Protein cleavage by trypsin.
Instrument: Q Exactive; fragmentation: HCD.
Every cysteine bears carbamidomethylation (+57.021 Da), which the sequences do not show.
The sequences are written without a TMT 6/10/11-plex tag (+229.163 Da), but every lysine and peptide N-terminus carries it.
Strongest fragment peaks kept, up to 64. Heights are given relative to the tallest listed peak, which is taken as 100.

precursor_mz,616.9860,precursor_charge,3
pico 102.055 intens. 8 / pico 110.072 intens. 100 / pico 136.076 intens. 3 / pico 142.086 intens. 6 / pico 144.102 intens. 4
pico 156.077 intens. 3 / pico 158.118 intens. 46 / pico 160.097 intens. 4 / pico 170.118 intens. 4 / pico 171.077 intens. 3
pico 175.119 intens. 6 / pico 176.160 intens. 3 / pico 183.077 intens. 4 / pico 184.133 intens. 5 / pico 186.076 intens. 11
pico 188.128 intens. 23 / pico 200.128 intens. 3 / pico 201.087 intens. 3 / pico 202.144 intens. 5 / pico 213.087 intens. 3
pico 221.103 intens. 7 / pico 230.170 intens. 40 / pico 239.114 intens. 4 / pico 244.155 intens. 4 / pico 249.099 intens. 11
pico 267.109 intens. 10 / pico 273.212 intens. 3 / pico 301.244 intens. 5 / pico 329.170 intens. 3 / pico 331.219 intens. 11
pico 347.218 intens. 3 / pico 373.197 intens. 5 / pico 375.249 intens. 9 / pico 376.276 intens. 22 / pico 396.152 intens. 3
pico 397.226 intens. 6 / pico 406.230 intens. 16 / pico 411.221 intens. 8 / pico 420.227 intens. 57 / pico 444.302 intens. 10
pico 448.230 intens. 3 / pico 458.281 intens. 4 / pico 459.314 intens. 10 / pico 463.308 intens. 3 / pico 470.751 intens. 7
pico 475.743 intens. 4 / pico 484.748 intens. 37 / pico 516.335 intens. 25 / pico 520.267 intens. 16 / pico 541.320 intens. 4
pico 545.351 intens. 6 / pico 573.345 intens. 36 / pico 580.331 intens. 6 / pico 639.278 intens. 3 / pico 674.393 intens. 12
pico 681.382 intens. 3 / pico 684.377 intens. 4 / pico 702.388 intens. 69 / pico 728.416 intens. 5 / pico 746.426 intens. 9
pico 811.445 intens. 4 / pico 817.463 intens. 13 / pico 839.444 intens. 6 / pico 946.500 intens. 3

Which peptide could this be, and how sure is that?
1. TLEEHEAETGM(ox)K, 0.99

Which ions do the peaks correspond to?
376.276 [y1], 580.331 [y3], 681.382 [y4], 331.219 [b1], 444.302 [b2], 573.345 [b3], 702.388 [b4], 839.444 [b5], 420.227 [b5^2], 484.748 [b6^2], 520.267 [b7^2], 459.314 [y2-64], 516.335 [y3-64], 746.426 [y5-64], 817.463 [y6-64], 946.500 [y7-64], 684.377 [b4-18], 411.221 [b5-18^2], 475.743 [b6-18^2], 545.351 [a3], 674.393 [a4], 183.077 [EA-18 internal], 201.087 [EA internal], 239.114 [EH-28 internal], 249.099 [EH-18 internal], 267.109 [EH internal], 396.152 [EEH internal], 102.055 [immonium E], 110.072 [immonium H], 230.170 [intact tag]

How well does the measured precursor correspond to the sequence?
A theoretical m/z of 616.9853 puts the error at +1.1 ppm.

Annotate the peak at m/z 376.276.
The ion y1 accounts for m/z 376.276: the last residue (K), charge 1+.